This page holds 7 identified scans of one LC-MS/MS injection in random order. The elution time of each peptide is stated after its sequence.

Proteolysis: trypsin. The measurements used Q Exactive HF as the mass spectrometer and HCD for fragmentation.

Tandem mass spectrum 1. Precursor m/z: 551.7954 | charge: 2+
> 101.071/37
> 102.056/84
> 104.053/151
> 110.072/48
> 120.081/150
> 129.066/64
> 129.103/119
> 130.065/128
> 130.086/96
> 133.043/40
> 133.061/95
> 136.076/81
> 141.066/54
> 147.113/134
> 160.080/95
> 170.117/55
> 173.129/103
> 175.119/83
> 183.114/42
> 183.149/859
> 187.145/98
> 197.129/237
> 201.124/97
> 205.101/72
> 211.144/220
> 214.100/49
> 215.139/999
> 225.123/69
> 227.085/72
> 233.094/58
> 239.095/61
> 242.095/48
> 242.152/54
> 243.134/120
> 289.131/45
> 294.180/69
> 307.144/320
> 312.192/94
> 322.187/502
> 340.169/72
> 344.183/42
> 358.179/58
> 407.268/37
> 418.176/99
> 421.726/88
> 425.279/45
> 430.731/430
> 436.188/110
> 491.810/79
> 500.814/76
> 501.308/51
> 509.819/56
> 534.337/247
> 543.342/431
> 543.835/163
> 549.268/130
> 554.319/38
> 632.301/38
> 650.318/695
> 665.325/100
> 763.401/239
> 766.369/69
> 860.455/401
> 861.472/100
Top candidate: ELPITLEC[+57.0215]K
Match probability: 99%
Assigned peaks:
> 101.071/37 (?)
> 102.056/84 (a1)
> 104.053/151 (?)
> 110.072/48 (?)
> 120.081/150 (?)
> 129.066/64 (?)
> 129.103/119 (y1-H2O)
> 130.065/128 (?)
> 130.086/96 (y1-NH3)
> 133.043/40 (immonium C(cam))
> 133.061/95 (?)
> 136.076/81 (?)
> 141.066/54 (?)
> 147.113/134 (y1)
> 160.080/95 (?)
> 170.117/55 (?)
> 173.129/103 (?)
> 175.119/83 (?)
> 183.114/42 (?)
> 183.149/859 (LP-CO internal)
> 187.145/98 (?)
> 197.129/237 (?)
> 201.124/97 (?)
> 205.101/72 (?)
> 211.144/220 (LP internal)
> 214.100/49 (?)
> 215.139/999 (a2)
> 225.123/69 (b2-H2O)
> 227.085/72 (?)
> 233.094/58 (?)
> 239.095/61 (?)
> 242.095/48 (?)
> 242.152/54 (?)
> 243.134/120 (b2)
> 289.131/45 (y2-H2O)
> 294.180/69 (?)
> 307.144/320 (y2)
> 312.192/94 (a3)
> 322.187/502 (?)
> 340.169/72 (?)
> 344.183/42 (TLE internal)
> 358.179/58 (?)
> 407.268/37 (?)
> 418.176/99 (y3-H2O)
> 421.726/88 (y7-H2O++)
> 425.279/45 (LPIT internal)
> 430.731/430 (y7++)
> 436.188/110 (y3)
> 491.810/79 (?)
> 500.814/76 (?)
> 501.308/51 (?)
> 509.819/56 (?)
> 534.337/247 (?)
> 543.342/431 (?)
> 543.835/163 (?)
> 549.268/130 (y4)
> 554.319/38 (b5)
> 632.301/38 (y5-H2O)
> 650.318/695 (y5)
> 665.325/100 (?)
> 763.401/239 (y6)
> 766.369/69 (?)
> 860.455/401 (y7)
> 861.472/100 (?)
RT (min): 33.9

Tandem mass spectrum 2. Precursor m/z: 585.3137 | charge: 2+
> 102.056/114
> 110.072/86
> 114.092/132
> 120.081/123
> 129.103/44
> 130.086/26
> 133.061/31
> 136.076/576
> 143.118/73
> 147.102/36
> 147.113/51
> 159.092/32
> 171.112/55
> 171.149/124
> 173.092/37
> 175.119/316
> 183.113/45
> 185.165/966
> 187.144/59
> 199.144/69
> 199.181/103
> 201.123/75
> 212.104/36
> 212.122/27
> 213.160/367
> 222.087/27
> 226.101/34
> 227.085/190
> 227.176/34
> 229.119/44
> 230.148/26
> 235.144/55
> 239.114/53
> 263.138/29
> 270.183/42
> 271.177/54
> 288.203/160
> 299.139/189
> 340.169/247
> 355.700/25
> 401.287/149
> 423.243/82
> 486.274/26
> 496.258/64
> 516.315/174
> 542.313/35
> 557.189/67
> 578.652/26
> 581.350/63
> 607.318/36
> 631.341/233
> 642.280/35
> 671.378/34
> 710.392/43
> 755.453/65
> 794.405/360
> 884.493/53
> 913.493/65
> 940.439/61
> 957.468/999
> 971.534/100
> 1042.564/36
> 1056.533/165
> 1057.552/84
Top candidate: IVYYDDILR
Match probability: 99%
Assigned peaks:
> 102.056/114 (?)
> 110.072/86 (?)
> 114.092/132 (?)
> 120.081/123 (?)
> 129.103/44 (?)
> 130.086/26 (?)
> 133.061/31 (?)
> 136.076/576 (immonium Y)
> 143.118/73 (?)
> 147.102/36 (?)
> 147.113/51 (?)
> 159.092/32 (?)
> 171.112/55 (?)
> 171.149/124 (?)
> 173.092/37 (?)
> 175.119/316 (y1)
> 183.113/45 (?)
> 185.165/966 (a2)
> 187.144/59 (?)
> 199.144/69 (?)
> 199.181/103 (IL-CO internal)
> 201.123/75 (DI-CO internal)
> 212.104/36 (?)
> 212.122/27 (?)
> 213.160/367 (b2)
> 222.087/27 (?)
> 226.101/34 (?)
> 227.085/190 (?)
> 227.176/34 (IL internal)
> 229.119/44 (DI internal)
> 230.148/26 (?)
> 235.144/55 (VY-CO internal)
> 239.114/53 (?)
> 263.138/29 (VY internal)
> 270.183/42 (?)
> 271.177/54 (y2-NH3)
> 288.203/160 (y2)
> 299.139/189 (?)
> 340.169/247 (?)
> 355.700/25 (?)
> 401.287/149 (y3)
> 423.243/82 (?)
> 486.274/26 (?)
> 496.258/64 (?)
> 516.315/174 (y4)
> 542.313/35 (?)
> 557.189/67 (YYDD internal)
> 578.652/26 (?)
> 581.350/63 (?)
> 607.318/36 (?)
> 631.341/233 (y5)
> 642.280/35 (?)
> 671.378/34 (?)
> 710.392/43 (?)
> 755.453/65 (?)
> 794.405/360 (y6)
> 884.493/53 (?)
> 913.493/65 (?)
> 940.439/61 (y7-NH3)
> 957.468/999 (y7)
> 971.534/100 (?)
> 1042.564/36 (?)
> 1056.533/165 (y8)
> 1057.552/84 (?)
RT (min): 40.8

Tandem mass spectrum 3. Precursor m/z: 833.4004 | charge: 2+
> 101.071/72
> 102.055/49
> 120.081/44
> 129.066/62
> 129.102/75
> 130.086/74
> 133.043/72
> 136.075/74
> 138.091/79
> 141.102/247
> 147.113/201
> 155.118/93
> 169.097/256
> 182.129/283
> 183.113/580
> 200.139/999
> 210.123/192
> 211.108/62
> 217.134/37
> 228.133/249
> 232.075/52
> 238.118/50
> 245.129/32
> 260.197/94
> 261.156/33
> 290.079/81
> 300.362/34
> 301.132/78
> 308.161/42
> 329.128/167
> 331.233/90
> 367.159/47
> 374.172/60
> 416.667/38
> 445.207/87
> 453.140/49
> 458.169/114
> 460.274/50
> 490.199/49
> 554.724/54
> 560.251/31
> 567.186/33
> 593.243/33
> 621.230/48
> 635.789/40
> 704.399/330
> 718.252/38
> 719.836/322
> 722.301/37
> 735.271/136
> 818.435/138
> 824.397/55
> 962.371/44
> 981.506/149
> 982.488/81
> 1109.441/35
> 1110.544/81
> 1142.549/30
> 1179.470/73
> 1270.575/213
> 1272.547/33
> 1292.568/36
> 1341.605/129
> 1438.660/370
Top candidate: QVPAC[+57.0215]EYNPFEAIK
Match probability: 99%
Assigned peaks:
> 101.071/72 (a1)
> 102.055/49 (immonium E)
> 120.081/44 (immonium F)
> 129.066/62 (?)
> 129.102/75 (y1-H2O)
> 130.086/74 (y1-NH3)
> 133.043/72 (immonium C(cam))
> 136.075/74 (immonium Y)
> 138.091/79 (?)
> 141.102/247 (PA-CO internal)
> 147.113/201 (y1)
> 155.118/93 (?)
> 169.097/256 (PA internal)
> 182.129/283 (?)
> 183.113/580 (?)
> 200.139/999 (a2)
> 210.123/192 (b2-H2O)
> 211.108/62 (b2-NH3)
> 217.134/37 (PF-CO internal)
> 228.133/249 (b2)
> 232.075/52 (AC[+57.0215] internal)
> 238.118/50 (?)
> 245.129/32 (PF internal)
> 260.197/94 (y2)
> 261.156/33 (?)
> 290.079/81 (C[+57.0215]E internal)
> 300.362/34 (?)
> 301.132/78 (?)
> 308.161/42 (b3-NH3)
> 329.128/167 (PAC[+57.0215] internal)
> 331.233/90 (y3)
> 367.159/47 (?)
> 374.172/60 (PFE internal)
> 416.667/38 (?)
> 445.207/87 (PFEA internal)
> 453.140/49 (C[+57.0215]EY internal)
> 458.169/114 (PAC[+57.0215]E internal)
> 460.274/50 (y4)
> 490.199/49 (?)
> 554.724/54 (?)
> 560.251/31 (?)
> 567.186/33 (C[+57.0215]EYN internal)
> 593.243/33 (?)
> 621.230/48 (PAC[+57.0215]EY internal)
> 635.789/40 (y10++)
> 704.399/330 (y6)
> 718.252/38 (?)
> 719.836/322 (y12++)
> 722.301/37 (?)
> 735.271/136 (PAC[+57.0215]EYN internal)
> 818.435/138 (y7)
> 824.397/55 (p-H2O++)
> 962.371/44 (?)
> 981.506/149 (y8)
> 982.488/81 (?)
> 1109.441/35 (?)
> 1110.544/81 (y9)
> 1142.549/30 (?)
> 1179.470/73 (?)
> 1270.575/213 (y10)
> 1272.547/33 (?)
> 1292.568/36 (?)
> 1341.605/129 (y11)
> 1438.660/370 (y12)
RT (min): 44.2

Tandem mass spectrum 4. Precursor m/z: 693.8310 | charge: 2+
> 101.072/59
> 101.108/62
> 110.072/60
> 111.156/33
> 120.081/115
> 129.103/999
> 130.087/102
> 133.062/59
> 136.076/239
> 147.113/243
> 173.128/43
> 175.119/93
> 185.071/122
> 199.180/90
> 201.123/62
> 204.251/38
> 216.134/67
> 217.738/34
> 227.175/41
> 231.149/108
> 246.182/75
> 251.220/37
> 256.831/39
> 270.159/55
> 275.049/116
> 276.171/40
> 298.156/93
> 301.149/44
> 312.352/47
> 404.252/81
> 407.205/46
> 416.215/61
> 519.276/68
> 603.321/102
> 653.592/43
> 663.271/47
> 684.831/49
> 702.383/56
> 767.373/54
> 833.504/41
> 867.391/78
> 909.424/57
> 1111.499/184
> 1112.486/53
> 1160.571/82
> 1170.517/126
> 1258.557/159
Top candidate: KFSDFNEDGTVK
Match probability: 99%
Assigned peaks:
> 101.072/59 (?)
> 101.108/62 (a1)
> 110.072/60 (?)
> 111.156/33 (?)
> 120.081/115 (immonium F)
> 129.103/999 (y1-H2O)
> 130.087/102 (y1-NH3)
> 133.062/59 (?)
> 136.076/239 (?)
> 147.113/243 (y1)
> 173.128/43 (?)
> 175.119/93 (?)
> 185.071/122 (?)
> 199.180/90 (?)
> 201.123/62 (?)
> 204.251/38 (?)
> 216.134/67 (?)
> 217.738/34 (?)
> 227.175/41 (?)
> 231.149/108 (?)
> 246.182/75 (y2)
> 251.220/37 (?)
> 256.831/39 (?)
> 270.159/55 (?)
> 275.049/116 (?)
> 276.171/40 (b2)
> 298.156/93 (?)
> 301.149/44 (?)
> 312.352/47 (?)
> 404.252/81 (y4)
> 407.205/46 (?)
> 416.215/61 (?)
> 519.276/68 (y5)
> 603.321/102 (?)
> 653.592/43 (?)
> 663.271/47 (?)
> 684.831/49 (p-H2O++)
> 702.383/56 (?)
> 767.373/54 (?)
> 833.504/41 (?)
> 867.391/78 (?)
> 909.424/57 (y8)
> 1111.499/184 (y10)
> 1112.486/53 (?)
> 1160.571/82 (?)
> 1170.517/126 (?)
> 1258.557/159 (y11)
RT (min): 20.8

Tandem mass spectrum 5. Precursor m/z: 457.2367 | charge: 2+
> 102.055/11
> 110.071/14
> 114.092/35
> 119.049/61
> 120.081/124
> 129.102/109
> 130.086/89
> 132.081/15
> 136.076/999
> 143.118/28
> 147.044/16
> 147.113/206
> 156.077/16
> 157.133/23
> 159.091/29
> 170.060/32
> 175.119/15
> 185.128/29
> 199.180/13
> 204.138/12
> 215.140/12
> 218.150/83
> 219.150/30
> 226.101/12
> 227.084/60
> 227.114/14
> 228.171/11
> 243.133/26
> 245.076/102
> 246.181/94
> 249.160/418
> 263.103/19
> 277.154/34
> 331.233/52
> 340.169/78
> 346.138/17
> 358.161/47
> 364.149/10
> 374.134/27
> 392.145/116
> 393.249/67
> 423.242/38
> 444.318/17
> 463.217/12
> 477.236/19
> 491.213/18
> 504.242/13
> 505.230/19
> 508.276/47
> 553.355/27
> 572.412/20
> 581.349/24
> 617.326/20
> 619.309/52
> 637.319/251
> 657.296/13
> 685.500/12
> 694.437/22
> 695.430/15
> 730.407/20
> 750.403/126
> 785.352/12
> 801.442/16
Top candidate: YIEDFVK
Match probability: 99%
Assigned peaks:
> 102.055/11 (immonium E)
> 110.071/14 (?)
> 114.092/35 (?)
> 119.049/61 (?)
> 120.081/124 (immonium F)
> 129.102/109 (y1-H2O)
> 130.086/89 (y1-NH3)
> 132.081/15 (?)
> 136.076/999 (immonium Y)
> 143.118/28 (?)
> 147.044/16 (?)
> 147.113/206 (y1)
> 156.077/16 (?)
> 157.133/23 (?)
> 159.091/29 (?)
> 170.060/32 (?)
> 175.119/15 (?)
> 185.128/29 (?)
> 199.180/13 (?)
> 204.138/12 (?)
> 215.140/12 (IE-CO internal)
> 218.150/83 (?)
> 219.150/30 (?)
> 226.101/12 (?)
> 227.084/60 (?)
> 227.114/14 (?)
> 228.171/11 (y2-H2O)
> 243.133/26 (IE internal)
> 245.076/102 (ED internal)
> 246.181/94 (y2)
> 249.160/418 (a2)
> 263.103/19 (DF internal)
> 277.154/34 (b2)
> 331.233/52 (?)
> 340.169/78 (?)
> 346.138/17 (?)
> 358.161/47 (IED internal)
> 364.149/10 (?)
> 374.134/27 (EDF-H2O internal)
> 392.145/116 (EDF internal)
> 393.249/67 (y3)
> 423.242/38 (?)
> 444.318/17 (?)
> 463.217/12 (?)
> 477.236/19 (?)
> 491.213/18 (EDFV internal)
> 504.242/13 (?)
> 505.230/19 (IEDF internal)
> 508.276/47 (y4)
> 553.355/27 (?)
> 572.412/20 (?)
> 581.349/24 (?)
> 617.326/20 (?)
> 619.309/52 (y5-H2O)
> 637.319/251 (y5)
> 657.296/13 (?)
> 685.500/12 (?)
> 694.437/22 (?)
> 695.430/15 (?)
> 730.407/20 (?)
> 750.403/126 (y6)
> 785.352/12 (?)
> 801.442/16 (?)
RT (min): 30.8

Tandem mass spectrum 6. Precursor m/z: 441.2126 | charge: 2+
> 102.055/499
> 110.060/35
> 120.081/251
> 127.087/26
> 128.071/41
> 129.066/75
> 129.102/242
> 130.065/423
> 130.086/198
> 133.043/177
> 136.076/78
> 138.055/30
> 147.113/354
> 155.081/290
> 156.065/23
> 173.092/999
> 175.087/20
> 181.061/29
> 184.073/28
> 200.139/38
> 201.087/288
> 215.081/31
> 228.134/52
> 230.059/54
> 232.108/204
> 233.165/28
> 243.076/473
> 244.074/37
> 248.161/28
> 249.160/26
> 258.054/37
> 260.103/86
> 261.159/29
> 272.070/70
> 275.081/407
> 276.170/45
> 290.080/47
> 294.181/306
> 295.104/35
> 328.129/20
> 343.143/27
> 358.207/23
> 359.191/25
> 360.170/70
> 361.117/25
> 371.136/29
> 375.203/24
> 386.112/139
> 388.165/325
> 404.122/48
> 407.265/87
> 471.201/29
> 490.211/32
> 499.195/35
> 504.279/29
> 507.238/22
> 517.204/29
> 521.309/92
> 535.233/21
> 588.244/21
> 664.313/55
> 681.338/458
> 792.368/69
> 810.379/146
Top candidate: AEC[+57.0215]NLFK
Match probability: 99%
Assigned peaks:
> 102.055/499 (immonium E)
> 110.060/35 (?)
> 120.081/251 (immonium F)
> 127.087/26 (?)
> 128.071/41 (?)
> 129.066/75 (?)
> 129.102/242 (y1-H2O)
> 130.065/423 (?)
> 130.086/198 (y1-NH3)
> 133.043/177 (immonium C(cam))
> 136.076/78 (?)
> 138.055/30 (?)
> 147.113/354 (y1)
> 155.081/290 (?)
> 156.065/23 (?)
> 173.092/999 (a2)
> 175.087/20 (?)
> 181.061/29 (?)
> 184.073/28 (?)
> 200.139/38 (NL-CO internal)
> 201.087/288 (b2)
> 215.081/31 (?)
> 228.134/52 (NL internal)
> 230.059/54 (?)
> 232.108/204 (?)
> 233.165/28 (?)
> 243.076/473 (?)
> 244.074/37 (?)
> 248.161/28 (?)
> 249.160/26 (?)
> 258.054/37 (?)
> 260.103/86 (?)
> 261.159/29 (y4++)
> 272.070/70 (EC[+57.0215]-H2O internal)
> 275.081/407 (C[+57.0215]N internal)
> 276.170/45 (y2-H2O)
> 290.080/47 (EC[+57.0215] internal)
> 294.181/306 (y2)
> 295.104/35 (?)
> 328.129/20 (?)
> 343.143/27 (?)
> 358.207/23 (?)
> 359.191/25 (?)
> 360.170/70 (?)
> 361.117/25 (b3)
> 371.136/29 (?)
> 375.203/24 (NLF internal)
> 386.112/139 (EC[+57.0215]N-H2O internal)
> 388.165/325 (C[+57.0215]NL internal)
> 404.122/48 (EC[+57.0215]N internal)
> 407.265/87 (y3)
> 471.201/29 (?)
> 490.211/32 (?)
> 499.195/35 (?)
> 504.279/29 (y4-NH3)
> 507.238/22 (?)
> 517.204/29 (EC[+57.0215]NL internal)
> 521.309/92 (y4)
> 535.233/21 (C[+57.0215]NLF internal)
> 588.244/21 (b5)
> 664.313/55 (y5-NH3)
> 681.338/458 (y5)
> 792.368/69 (y6-H2O)
> 810.379/146 (y6)
RT (min): 21.9

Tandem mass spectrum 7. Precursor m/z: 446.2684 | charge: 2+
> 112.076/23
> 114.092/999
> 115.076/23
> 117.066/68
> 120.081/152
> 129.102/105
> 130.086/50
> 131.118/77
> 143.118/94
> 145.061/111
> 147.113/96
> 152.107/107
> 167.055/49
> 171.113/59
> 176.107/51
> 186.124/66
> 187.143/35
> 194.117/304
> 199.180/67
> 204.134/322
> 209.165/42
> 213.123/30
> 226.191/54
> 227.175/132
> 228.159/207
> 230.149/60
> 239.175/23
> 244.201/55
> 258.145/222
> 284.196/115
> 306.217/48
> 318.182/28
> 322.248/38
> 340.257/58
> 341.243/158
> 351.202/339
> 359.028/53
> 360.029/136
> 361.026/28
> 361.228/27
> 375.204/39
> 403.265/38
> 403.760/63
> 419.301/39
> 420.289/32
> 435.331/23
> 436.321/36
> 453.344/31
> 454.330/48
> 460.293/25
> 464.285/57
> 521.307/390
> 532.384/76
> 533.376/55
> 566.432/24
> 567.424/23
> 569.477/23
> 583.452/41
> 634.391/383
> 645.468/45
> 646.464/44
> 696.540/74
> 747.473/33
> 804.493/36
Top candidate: SGILGLFGK
Match probability: 99%
Assigned peaks:
> 112.076/23 (?)
> 114.092/999 (?)
> 115.076/23 (?)
> 117.066/68 (a2)
> 120.081/152 (immonium F)
> 129.102/105 (y1-H2O)
> 130.086/50 (y1-NH3)
> 131.118/77 (?)
> 143.118/94 (?)
> 145.061/111 (b2)
> 147.113/96 (y1)
> 152.107/107 (?)
> 167.055/49 (?)
> 171.113/59 (?)
> 176.107/51 (?)
> 186.124/66 (y2-H2O)
> 187.143/35 (?)
> 194.117/304 (?)
> 199.180/67 (?)
> 204.134/322 (y2)
> 209.165/42 (?)
> 213.123/30 (?)
> 226.191/54 (?)
> 227.175/132 (?)
> 228.159/207 (?)
> 230.149/60 (a3)
> 239.175/23 (?)
> 244.201/55 (?)
> 258.145/222 (b3)
> 284.196/115 (GIL internal)
> 306.217/48 (?)
> 318.182/28 (GLF internal)
> 322.248/38 (?)
> 340.257/58 (?)
> 341.243/158 (?)
> 351.202/339 (y3)
> 359.028/53 (?)
> 360.029/136 (?)
> 361.026/28 (?)
> 361.228/27 (?)
> 375.204/39 (GLFG internal)
> 403.265/38 (?)
> 403.760/63 (?)
> 419.301/39 (?)
> 420.289/32 (?)
> 435.331/23 (?)
> 436.321/36 (?)
> 453.344/31 (?)
> 454.330/48 (?)
> 460.293/25 (?)
> 464.285/57 (y4)
> 521.307/390 (y5)
> 532.384/76 (?)
> 533.376/55 (?)
> 566.432/24 (?)
> 567.424/23 (?)
> 569.477/23 (?)
> 583.452/41 (?)
> 634.391/383 (y6)
> 645.468/45 (?)
> 646.464/44 (?)
> 696.540/74 (?)
> 747.473/33 (y7)
> 804.493/36 (y8)
RT (min): 49.4